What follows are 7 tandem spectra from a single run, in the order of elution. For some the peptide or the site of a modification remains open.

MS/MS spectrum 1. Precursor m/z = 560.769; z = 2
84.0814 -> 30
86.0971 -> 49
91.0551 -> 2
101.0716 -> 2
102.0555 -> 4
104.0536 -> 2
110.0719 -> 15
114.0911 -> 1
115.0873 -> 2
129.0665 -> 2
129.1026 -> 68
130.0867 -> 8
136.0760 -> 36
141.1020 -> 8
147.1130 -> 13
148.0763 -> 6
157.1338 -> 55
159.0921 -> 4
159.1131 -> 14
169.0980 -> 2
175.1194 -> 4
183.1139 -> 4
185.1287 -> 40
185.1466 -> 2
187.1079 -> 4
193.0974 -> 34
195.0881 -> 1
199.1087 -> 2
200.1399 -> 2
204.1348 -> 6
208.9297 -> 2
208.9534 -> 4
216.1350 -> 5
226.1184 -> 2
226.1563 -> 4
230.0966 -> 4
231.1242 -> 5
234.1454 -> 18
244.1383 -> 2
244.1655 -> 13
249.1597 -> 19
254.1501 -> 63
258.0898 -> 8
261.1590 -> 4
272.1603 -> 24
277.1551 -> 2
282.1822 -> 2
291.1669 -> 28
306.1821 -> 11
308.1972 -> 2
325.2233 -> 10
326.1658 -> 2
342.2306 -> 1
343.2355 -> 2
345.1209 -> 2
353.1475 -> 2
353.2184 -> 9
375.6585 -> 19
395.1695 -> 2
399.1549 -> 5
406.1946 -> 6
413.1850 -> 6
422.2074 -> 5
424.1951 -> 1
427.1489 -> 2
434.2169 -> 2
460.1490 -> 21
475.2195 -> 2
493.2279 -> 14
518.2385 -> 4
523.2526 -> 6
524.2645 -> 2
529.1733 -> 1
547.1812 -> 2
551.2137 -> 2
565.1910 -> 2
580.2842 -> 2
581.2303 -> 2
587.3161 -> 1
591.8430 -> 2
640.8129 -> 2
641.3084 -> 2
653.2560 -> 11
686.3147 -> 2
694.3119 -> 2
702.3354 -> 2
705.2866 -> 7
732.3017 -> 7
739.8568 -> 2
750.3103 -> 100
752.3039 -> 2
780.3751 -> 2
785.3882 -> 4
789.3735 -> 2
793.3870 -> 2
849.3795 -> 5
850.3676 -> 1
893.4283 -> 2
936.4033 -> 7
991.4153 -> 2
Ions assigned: 147.1130: y1 | 234.1454: y2 | 406.1946: y3 | 493.2279: y4 | 653.2560: y5 | 750.3103: y6 | 375.6585: y6^2 | 849.3795: y7 | 936.4033: y8 | 185.1287: b2 | 272.1603: b3 | 129.1026: y1-H2O | 130.0867: y1-NH3 | 216.1350: y2-H2O | 475.2195: y4-H2O | 732.3017: y6-H2O | 254.1501: b3-H2O | 353.2184: b4-H2O | 157.1338: a2 | 244.1655: a3 | 159.1131: internal SV-CO | 169.0980: internal SV-H2O | 187.1079: internal SV | 230.0966: internal PC[Carbamidomethyl]-CO | 258.0898: internal PC[Carbamidomethyl] | 345.1209: internal PC[Carbamidomethyl]S | 84.0814: imm K-NH3 | 86.0971: imm L/I
Candidate peptides:
1. ALSVPC[Carbamidomethyl]SD[Carbamidomethyl]SK (prob. 0.75)

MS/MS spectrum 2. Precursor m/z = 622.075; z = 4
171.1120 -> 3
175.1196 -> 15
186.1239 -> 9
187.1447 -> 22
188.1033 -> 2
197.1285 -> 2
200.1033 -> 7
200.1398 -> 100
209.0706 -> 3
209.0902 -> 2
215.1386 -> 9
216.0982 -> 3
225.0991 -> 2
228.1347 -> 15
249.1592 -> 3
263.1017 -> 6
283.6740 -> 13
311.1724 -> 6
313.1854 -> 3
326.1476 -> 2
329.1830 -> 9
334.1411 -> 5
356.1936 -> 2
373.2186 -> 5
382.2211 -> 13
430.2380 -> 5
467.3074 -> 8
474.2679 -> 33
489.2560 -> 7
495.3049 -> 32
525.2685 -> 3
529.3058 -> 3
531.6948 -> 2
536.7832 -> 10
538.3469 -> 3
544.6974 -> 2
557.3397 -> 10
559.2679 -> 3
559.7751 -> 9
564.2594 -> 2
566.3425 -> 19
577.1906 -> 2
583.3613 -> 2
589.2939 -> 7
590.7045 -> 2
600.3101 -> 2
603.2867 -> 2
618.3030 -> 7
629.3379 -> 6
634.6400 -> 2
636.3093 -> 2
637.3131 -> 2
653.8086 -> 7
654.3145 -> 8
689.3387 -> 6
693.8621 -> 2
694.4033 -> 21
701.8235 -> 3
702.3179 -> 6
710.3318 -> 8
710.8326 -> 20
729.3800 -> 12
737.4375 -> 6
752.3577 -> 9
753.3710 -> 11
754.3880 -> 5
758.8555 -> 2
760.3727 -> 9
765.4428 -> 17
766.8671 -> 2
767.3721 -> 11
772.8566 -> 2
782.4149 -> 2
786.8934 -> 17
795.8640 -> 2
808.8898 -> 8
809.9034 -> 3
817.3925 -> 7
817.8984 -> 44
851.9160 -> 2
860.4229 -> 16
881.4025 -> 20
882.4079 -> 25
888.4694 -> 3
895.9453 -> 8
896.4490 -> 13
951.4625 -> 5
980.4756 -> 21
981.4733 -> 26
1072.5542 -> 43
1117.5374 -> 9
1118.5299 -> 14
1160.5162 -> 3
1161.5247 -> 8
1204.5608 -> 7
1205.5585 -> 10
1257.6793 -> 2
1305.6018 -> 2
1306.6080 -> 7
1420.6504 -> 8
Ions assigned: 175.1196: y1 | 489.2560: y4 | 618.3030: y5 | 689.3387: y6 | 760.3727: y7 | 888.4694: y8 | 1072.5542: y10 | 536.7832: y10^2 | 1257.6793: y12 | 629.3379: y12^2 | 693.8621: y13^2 | 729.3800: y14^2 | 786.8934: y15^2 | 860.4229: y16^2 | 895.9453: y17^2 | 382.2211: b4 | 495.3049: b5 | 566.3425: b6 | 283.6740: b6^2 | 694.4033: b7 | 765.4428: b8 | 851.9160: y16-NH3^2 | 951.4625: y18-NH3^2 | 467.3074: a5 | 538.3469: a6 | 313.1854: internal IAQ | 334.1411: internal AFD | 896.4490: y17^2 isotope
Candidate peptides:
1. RGPAIAQAFDAEGKPSKAAEGWAR at M+1 (prob. 0.99)
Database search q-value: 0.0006

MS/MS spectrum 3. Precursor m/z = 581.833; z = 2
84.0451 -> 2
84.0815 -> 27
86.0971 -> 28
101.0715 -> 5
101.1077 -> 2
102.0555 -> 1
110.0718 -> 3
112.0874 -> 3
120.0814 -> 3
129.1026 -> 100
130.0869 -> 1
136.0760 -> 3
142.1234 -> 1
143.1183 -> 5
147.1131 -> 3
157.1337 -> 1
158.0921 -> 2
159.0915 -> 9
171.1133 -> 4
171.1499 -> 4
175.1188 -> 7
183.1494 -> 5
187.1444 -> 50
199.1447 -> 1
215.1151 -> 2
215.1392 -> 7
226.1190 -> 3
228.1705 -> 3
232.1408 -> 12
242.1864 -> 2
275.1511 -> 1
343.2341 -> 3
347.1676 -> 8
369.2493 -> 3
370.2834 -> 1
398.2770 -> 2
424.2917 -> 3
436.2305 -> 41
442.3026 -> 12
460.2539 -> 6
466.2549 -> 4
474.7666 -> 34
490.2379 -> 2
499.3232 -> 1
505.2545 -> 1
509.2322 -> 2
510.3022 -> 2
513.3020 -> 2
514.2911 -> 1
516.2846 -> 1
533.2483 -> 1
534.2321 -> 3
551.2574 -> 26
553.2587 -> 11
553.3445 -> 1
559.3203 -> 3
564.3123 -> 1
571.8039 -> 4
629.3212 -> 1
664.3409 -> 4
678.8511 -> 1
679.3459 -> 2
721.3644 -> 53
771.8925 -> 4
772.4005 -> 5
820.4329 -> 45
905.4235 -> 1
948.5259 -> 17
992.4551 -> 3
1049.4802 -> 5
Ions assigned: 175.1188: y1 | 232.1408: y2 | 436.2305: y4 | 551.2574: y5 | 664.3409: y6 | 721.3644: y7 | 820.4329: y8 | 948.5259: y9 | 474.7666: y9^2 | 215.1392: b2 | 343.2341: b3 | 442.3026: b4 | 499.3232: b5 | 158.0921: y1-NH3 | 215.1151: y2-NH3 | 534.2321: y5-NH3 | 466.2549: y9-NH3^2 | 424.2917: b4-H2O | 187.1444: a2 | 143.1183: internal GI-CO | 171.1133: internal GI | 228.1705: internal KV | 242.1864: internal IK | 398.2770: internal IKVG | 84.0815: imm K-NH3 | 86.0971: imm L/I | 101.1077: imm K | 112.0874: imm R-NH3 | 120.0814: imm F
Candidate peptides:
1. TIKVGIN[Deamidated]GFGR (prob. 0.99)
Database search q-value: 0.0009

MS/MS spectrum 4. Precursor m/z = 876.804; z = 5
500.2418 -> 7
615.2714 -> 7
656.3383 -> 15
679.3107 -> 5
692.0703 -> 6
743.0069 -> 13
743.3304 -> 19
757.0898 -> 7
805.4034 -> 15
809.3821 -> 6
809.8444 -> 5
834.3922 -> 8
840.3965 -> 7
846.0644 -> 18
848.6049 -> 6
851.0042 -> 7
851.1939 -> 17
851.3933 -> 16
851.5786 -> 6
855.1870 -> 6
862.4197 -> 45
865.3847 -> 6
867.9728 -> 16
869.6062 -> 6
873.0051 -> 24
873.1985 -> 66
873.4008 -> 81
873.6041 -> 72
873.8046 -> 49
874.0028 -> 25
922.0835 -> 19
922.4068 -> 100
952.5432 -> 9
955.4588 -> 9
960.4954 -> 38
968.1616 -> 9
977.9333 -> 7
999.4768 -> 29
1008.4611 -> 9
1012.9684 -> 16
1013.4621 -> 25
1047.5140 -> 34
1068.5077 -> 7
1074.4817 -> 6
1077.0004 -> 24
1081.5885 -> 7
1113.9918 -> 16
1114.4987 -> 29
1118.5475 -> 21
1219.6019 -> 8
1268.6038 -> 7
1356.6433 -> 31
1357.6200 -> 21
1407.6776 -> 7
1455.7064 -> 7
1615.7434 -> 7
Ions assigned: 805.4034: y7 | 862.4197: y8 | 999.4768: y9 | 500.2418: y9^2 | 1357.6200: y12 | 679.3107: y12^2 | 809.8444: y14^2 | 922.4068: y16^2 | 615.2714: y16^3 | 1113.9918: y20^2 | 743.0069: y20^3 | 809.3821: y22^3 | 922.0835: y26^3 | 1008.4611: y28^3 | 952.5432: b8 | 1081.5885: b9 | 1356.6433: b11 | 1455.7064: b12 | 1615.7434: b13 | 1012.9684: b18^2 | 1077.0004: b19^2 | 1268.6038: b23^2 | 846.0644: b23^3 | 977.9333: y17-NH3^2 | 1068.5077: b19-NH3^2 | 873.0051: parent-H2O^5 | 873.1985: parent-NH3^5 | 873.4008: parent-NH3^5 isotope | 873.6041: parent-NH3^5 2nd isotope | 873.8046: parent-NH3^5 3rd isotope | 1013.4621: b18^2 isotope | 1114.4987: y20^2 isotope
Candidate peptides:
1. EIRIPTLEEC[Carbamidomethyl]DVC[Carbamidomethyl]HGSGAKPGTQPQTC[Carbamidomethyl]PTC[Carbamidomethyl]HGSGQVQMR at M+1 (prob. 0.90)
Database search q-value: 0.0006

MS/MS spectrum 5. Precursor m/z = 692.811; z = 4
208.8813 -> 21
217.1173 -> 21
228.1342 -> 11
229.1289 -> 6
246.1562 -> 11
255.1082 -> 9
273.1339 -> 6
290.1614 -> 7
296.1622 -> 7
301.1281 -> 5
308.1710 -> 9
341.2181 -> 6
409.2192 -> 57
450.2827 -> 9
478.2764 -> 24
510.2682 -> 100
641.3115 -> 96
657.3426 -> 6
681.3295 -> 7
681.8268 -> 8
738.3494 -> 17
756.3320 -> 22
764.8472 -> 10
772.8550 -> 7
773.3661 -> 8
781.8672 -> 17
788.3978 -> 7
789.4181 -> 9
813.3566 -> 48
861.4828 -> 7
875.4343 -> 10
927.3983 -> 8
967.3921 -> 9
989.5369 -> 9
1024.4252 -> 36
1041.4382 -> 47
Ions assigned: 246.1562: y2 | 409.2192: y3 | 510.2682: y4 | 641.3115: y5 | 756.3320: y6 | 813.3566: y7 | 927.3983: y8 | 1041.4382: y10 | 228.1342: b3 | 341.2181: b4 | 478.2764: b5 | 788.3978: b7 | 875.4343: b8 | 681.3295: b13^2 | 738.3494: b14^2 | 781.8672: b15^2 | 229.1289: y2-NH3 | 967.3921: y9-NH3 | 1024.4252: y10-NH3 | 772.8550: b15-H2O^2 | 450.2827: a5 | 273.1339: internal HY-CO | 301.1281: internal HY | 308.1710: internal GLH | 681.8268: b13^2 isotope
Candidate peptides:
1. AVGLHYFSKGN[Deamidated]GENSYGGNGDMTYAR at M+2 (prob. 0.85)

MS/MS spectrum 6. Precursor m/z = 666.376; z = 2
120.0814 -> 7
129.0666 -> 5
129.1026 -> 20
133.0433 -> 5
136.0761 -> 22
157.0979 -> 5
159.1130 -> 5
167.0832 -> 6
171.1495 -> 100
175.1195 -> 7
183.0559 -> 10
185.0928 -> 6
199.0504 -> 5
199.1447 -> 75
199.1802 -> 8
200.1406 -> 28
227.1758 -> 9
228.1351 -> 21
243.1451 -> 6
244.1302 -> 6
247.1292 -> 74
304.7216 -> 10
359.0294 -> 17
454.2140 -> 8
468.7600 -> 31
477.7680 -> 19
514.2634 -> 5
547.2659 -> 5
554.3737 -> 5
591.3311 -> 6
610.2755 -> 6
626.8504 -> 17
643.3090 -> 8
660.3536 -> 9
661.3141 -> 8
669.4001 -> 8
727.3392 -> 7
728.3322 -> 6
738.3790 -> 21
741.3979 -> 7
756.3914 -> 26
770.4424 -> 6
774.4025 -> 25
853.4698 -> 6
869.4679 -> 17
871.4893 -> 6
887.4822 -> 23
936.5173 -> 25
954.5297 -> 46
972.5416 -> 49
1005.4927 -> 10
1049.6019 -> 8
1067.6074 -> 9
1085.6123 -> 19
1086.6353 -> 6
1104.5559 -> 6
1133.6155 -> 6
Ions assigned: 247.1292: y2 | 1133.6155: y10 | 199.1447: b2 | 554.3737: b5 | 669.4001: b6 | 770.4424: b7 | 871.4893: b8 | 972.5416: b9 | 1085.6123: b10 | 853.4698: b8-H2O | 954.5297: b9-H2O | 477.7680: b9-H2O^2 | 1067.6074: b10-H2O | 171.1495: a2 | 199.1802: internal II-CO | 200.1406: internal IN-CO | 227.1758: internal II | 228.1351: internal IN | 243.1451: internal NK | 244.1302: internal KD
Candidate peptides:
1. VVINKDTTTIID (prob. 0.99)
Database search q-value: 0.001

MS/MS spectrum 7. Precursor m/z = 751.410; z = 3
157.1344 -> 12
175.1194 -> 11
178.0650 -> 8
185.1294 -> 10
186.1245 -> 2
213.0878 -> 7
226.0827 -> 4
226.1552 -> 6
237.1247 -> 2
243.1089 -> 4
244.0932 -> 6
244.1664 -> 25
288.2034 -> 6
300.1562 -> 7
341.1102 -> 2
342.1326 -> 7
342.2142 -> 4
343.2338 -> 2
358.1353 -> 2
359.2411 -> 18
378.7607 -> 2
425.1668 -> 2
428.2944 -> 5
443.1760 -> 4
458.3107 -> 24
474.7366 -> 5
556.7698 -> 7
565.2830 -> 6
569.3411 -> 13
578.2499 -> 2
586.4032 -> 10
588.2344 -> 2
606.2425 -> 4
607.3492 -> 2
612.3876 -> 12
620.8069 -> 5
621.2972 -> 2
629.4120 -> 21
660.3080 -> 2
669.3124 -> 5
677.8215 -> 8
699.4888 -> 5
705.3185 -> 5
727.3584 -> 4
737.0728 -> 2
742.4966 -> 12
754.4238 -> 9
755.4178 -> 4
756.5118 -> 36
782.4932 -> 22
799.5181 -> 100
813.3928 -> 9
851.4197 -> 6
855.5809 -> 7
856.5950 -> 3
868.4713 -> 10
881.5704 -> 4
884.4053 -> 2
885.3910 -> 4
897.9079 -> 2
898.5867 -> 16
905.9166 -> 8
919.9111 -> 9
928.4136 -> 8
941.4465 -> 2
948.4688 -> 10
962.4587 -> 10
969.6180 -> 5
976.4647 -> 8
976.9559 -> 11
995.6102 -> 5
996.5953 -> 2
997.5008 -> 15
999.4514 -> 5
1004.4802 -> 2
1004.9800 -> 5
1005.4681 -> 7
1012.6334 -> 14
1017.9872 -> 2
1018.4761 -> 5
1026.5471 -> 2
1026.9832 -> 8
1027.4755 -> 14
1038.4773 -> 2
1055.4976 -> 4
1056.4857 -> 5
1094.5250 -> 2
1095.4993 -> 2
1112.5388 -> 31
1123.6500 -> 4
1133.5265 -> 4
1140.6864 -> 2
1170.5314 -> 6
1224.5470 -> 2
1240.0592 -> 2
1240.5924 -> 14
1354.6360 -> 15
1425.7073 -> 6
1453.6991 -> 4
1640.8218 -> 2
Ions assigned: 175.1194: y1 | 288.2034: y2 | 359.2411: y3 | 458.3107: y4 | 629.4120: y5 | 742.4966: y6 | 799.5181: y7 | 898.5867: y8 | 1012.6334: y9 | 1140.6864: y10 | 185.1294: b2 | 300.1562: b3 | 569.3411: b5 | 754.4238: b7 | 868.4713: b8 | 997.5008: b9 | 1112.5388: b10 | 556.7698: b10^2 | 1240.5924: b11 | 620.8069: b11^2 | 1354.6360: b12 | 677.8215: b12^2 | 1453.6991: b13 | 727.3584: b13^2 | 342.2142: y3-NH3 | 612.3876: y5-NH3 | 782.4932: y7-NH3 | 881.5704: y8-NH3 | 995.6102: y9-NH3 | 1123.6500: y10-NH3 | 1094.5250: b10-H2O | 1095.4993: b10-NH3 | 669.3124: b12-NH3^2 | 157.1344: a2 | 1425.7073: a13 | 226.0827: internal NE-H2O | 243.1089: internal QN | 244.0932: internal NE | 358.1353: internal DQN
Candidate peptides:
1. LADLRGQNEDQNVGIK[Carbamyl]VALR (prob. 0.90)
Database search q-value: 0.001

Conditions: The sample was digested using trypsin. Measured on Q Exactive (HCD).